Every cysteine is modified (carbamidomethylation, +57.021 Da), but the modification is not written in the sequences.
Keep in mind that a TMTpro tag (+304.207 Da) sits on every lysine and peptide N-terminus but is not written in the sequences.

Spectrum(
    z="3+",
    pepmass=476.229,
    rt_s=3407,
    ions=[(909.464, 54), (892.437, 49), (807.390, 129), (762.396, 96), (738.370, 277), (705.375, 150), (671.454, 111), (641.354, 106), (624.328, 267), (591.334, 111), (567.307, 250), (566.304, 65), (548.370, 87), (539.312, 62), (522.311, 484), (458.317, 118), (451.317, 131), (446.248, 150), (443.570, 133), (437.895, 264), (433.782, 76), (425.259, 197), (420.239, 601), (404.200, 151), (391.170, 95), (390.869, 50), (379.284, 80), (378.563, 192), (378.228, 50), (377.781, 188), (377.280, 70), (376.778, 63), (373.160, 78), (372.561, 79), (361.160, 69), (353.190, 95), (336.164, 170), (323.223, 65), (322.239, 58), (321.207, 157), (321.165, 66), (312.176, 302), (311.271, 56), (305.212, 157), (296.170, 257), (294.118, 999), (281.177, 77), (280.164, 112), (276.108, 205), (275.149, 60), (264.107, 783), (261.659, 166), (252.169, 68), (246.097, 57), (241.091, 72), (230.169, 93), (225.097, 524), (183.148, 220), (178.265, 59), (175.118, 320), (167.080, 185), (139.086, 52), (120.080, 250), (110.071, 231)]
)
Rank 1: DFGNS(+79.97)PLHR 99%
Modified residues: phosphorylation on S5 | Formula: C53[13C]7H93N16[15N]2O20P | Share of listed intensity explained: 42% | Bond coverage: 8 of 8 | Stretches of unproven order: none
Assignments: y1+ = 175.12, y2+ = 312.18, y3+ = 425.26, y4+ = 522.31, y4++ = 261.66, b1+ = 420.24, b2+ = 567.31, b3+ = 624.33, b4+ = 738.37, y5-H3PO4+ = 591.33, y5-H3PO4++ = 296.17, y6-H3PO4+ = 705.38, y6-H3PO4++ = 353.19, y7-H3PO4+ = 762.40, y8-H3PO4+ = 909.46, b5-H3PO4+ = 807.39, a2+ = 539.31, precursor-H3PO4+++ = 443.57, imm H = 110.07, imm F = 120.08, intact tag = 305.21

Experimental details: Sample conditions: fraction: 6. Enzyme: trypsin. Fragmentation used: HCD.